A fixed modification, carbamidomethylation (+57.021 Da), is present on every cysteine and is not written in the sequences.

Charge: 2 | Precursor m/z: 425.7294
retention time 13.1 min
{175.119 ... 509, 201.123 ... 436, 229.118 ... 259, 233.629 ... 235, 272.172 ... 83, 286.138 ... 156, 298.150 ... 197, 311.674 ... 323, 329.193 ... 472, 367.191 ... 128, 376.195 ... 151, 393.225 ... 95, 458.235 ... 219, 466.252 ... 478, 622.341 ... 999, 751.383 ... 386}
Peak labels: {"175.119": "y1", "272.172": "y2", "329.193": "y3", "466.252": "y4", "233.629": "y4 2+", "622.341": "y6", "311.674": "y6 2+", "751.383": "y7", "376.195": "y7 2+", "229.118": "b2", "286.138": "b3", "201.123": "a2"}
ID: VEGVHGPR [very strong, 99%]
Modified residues: none
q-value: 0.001
Order taken from the database: none

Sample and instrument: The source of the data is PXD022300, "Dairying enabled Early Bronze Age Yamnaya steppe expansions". Experimental condition: organism: Homo sapiens; material: dental calculus (ancient). Digestion of the proteins employed trypsin. MS instrument: Q Exactive HF.